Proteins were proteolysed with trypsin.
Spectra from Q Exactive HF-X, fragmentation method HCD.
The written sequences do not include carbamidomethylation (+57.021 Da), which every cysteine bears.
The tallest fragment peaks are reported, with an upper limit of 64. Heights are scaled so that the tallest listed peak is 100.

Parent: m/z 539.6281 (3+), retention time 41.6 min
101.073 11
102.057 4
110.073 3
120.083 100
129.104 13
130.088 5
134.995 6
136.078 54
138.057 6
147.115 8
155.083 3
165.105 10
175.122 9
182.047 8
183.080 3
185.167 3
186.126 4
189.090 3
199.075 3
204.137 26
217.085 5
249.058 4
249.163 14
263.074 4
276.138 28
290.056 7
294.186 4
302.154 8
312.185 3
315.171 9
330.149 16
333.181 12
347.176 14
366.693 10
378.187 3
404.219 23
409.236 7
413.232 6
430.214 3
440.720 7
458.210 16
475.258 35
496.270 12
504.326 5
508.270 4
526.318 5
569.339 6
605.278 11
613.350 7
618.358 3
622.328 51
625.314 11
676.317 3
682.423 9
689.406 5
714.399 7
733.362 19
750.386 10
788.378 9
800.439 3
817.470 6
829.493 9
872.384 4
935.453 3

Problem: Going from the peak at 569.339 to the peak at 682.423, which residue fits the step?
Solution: gap=113.084; residue=leucine or isoleucine (L/I); residue mass=113.084

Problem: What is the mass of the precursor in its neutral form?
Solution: Neutral mass = 3 × (m/z − 1.00728) = 1615.862 Da.

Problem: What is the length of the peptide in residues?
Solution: 13 amino acid residues.

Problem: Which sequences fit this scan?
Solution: KPETLLFYESPHR (99%)

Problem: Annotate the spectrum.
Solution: 102.057 imm(E), 110.073 imm(H), 120.083 imm(F), 136.078 imm(Y), 175.122 y1, 312.185 y2, 409.236 y3, 496.270 y4, 569.339 b5, 625.314 y5, 682.423 b6, 788.378 y6, 829.493 b7, 935.453 y7
Another precursor seems to contribute: YIDEQLRDDYQTSLTHR [z=4] - 413.232 y3, 526.318 y4, 613.350 y5, 714.399 y6